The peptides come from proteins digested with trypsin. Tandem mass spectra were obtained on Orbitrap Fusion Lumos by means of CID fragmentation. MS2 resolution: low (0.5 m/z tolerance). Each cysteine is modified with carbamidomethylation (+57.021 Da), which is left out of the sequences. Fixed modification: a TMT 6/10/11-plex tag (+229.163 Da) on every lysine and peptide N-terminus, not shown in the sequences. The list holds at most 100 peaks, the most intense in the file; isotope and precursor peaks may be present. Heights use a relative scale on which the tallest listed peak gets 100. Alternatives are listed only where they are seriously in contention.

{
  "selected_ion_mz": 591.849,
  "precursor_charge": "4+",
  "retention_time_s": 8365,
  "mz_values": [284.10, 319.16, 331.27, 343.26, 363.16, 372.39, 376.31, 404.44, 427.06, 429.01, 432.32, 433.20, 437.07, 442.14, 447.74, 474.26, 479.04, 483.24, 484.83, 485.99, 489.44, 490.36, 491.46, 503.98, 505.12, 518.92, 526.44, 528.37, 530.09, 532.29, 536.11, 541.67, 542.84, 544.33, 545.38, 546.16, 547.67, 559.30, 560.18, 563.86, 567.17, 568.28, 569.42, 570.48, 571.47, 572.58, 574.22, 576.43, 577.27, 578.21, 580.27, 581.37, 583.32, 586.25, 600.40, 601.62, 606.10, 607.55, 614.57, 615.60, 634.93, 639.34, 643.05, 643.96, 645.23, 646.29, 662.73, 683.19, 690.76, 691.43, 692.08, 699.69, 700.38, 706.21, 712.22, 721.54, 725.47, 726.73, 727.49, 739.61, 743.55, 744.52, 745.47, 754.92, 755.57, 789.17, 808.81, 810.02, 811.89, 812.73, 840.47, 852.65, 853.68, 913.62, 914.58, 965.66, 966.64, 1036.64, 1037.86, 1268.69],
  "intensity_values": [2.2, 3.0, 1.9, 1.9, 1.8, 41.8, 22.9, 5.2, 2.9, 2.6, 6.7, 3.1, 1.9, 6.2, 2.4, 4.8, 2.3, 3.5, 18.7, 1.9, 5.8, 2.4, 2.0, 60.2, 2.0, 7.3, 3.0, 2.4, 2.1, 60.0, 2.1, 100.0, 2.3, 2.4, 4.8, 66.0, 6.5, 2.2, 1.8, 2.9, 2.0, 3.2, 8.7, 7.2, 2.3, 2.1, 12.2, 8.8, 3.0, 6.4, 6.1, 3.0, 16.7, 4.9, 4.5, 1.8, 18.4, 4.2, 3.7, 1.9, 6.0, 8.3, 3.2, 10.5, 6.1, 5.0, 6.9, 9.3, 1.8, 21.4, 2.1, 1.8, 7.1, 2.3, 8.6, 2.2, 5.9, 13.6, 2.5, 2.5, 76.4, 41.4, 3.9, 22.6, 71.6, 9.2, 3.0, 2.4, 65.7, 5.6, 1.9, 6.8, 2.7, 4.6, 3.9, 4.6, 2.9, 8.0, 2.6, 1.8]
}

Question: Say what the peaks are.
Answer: y3 at 319.16, y4 at 432.32, y5 at 545.38, y7 at 743.55, y9 at 913.62, b9^2 at 606.10, b11^2 at 726.73, b11^3 at 484.83, b12^2 at 754.92, b12^3 at 503.98, b13^2 at 811.89, b17^3 at 683.19, a2 or y7^2 at 372.39, b13^3 or b8^2 at 541.67, y7 M+1 at 744.52

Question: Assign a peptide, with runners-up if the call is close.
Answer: {"GIHHPTPIQIQGIPTILSGR": "secure"}

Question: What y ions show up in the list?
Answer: y3, y4, y5, y7 and y9.

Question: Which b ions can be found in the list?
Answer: b9, b11, b12, b13 and b17.